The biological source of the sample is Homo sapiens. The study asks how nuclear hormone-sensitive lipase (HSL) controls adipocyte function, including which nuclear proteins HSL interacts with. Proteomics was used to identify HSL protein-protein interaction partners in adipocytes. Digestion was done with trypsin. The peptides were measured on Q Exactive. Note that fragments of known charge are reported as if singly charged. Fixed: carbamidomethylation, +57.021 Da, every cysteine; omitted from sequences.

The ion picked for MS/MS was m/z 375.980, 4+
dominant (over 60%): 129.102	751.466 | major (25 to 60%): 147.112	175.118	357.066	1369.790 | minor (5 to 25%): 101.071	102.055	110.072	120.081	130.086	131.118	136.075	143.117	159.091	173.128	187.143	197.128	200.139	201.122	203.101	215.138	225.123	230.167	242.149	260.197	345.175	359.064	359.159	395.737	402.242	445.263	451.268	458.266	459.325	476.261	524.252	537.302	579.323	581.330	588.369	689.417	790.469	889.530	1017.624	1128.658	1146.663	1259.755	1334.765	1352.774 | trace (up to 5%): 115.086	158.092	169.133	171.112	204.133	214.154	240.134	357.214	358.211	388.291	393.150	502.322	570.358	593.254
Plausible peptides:
  LQLEKVTTEAKLK: confident, 99%
Molecular formula: C67H121N17O21; Calculated mass: 1499.8923 Da; Intensity explained: 40%; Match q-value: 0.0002; Order not shown by the fragments: L1-Q2
What each peak is:
* 101.071 = imm. Q
* 102.055 = imm. E
* 129.102 = y1-H2O
* 130.086 = y1-NH3
* 147.112 = y1
* 214.154 = a2
* 225.123 = b2-NH3
* 230.167 = y4++
* 242.149 = b2
* 260.197 = y2
* 357.214 = int(EKV)
* 388.291 = y3
* 395.737 = y7++
* 445.263 = y8++
* 459.325 = y4
* 570.358 = y5-H2O
* 588.369 = y5
* 689.417 = y6
* 790.469 = y7
* 889.530 = y8
* 1017.624 = y9
* 1128.658 = y10-H2O
* 1146.663 = y10
* 1259.755 = y11
* 1369.790 = y12-H2O